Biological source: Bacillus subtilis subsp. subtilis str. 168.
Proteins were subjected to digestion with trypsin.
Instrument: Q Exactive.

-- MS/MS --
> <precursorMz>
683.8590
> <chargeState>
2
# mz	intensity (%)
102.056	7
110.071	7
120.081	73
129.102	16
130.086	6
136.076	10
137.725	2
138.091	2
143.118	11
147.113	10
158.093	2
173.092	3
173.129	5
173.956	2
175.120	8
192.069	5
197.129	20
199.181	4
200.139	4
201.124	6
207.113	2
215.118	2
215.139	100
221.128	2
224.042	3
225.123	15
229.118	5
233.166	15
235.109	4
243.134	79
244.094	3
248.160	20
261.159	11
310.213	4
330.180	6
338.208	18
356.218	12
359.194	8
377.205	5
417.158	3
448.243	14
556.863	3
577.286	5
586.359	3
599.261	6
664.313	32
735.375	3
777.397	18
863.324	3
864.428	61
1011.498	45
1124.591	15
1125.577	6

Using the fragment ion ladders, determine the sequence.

Converting the precursor at m/z 683.8590 (2+) to neutral mass gives 1365.703 Da.

y-ion ladder, read starting at the C-terminus, from H2O plus a proton (19.018):
y1 147.113: +128.095 = K
y2 248.160: +101.047 = T
y3 377.205: +129.045 = E
y4 448.243: +71.038 = A
y5 577.286: +129.043 = E
y6 664.313: +87.027 = S
y7 777.397: +113.084 = L/I
y8 864.428: +87.031 = S
y9 1011.498: +147.070 = F
y10 1124.591: +113.093 = L/I
Gap from the last y ion to MH+: 242.12 = a gap that fits E + L/I, or K + N, or N + Q (order open)

b ions in order from the N-terminus, measured from a proton (1.007):
b2 243.134: +242.127 = a gap that fits E + L/I, or K + N (order open)
b3 356.218: +113.084 = L/I

Putting the steps together: {242.127}LFSLSEAETK. This is not a full sequence. Any L could be I.

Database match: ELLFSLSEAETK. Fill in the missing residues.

EL weighs 242.127, for the gap of 242.127.
Its calculated mass is 1365.703 Da, and the precursor gives 1365.703.

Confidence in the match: 0.99
Explained peaks: 147.11 [y1], 248.16 [y2], 377.21 [y3], 448.24 [y4], 577.29 [y5], 664.31 [y6], 777.40 [y7], 864.43 [y8], 1011.50 [y9], 1124.59 [y10], 243.13 [b2], 356.22 [b3], 129.10 [y1-18], 130.09 [y1-17], 359.19 [y3-18], 225.12 [b2-18], 338.21 [b3-18], 102.06 [a1], 215.14 [a2], 173.13 [SL-28 internal], 201.12 [SL internal], 207.11 [FS-28 internal], 233.17 [LF-28 internal], 235.11 [FS internal], 261.16 [LF internal], 120.08 [immonium F]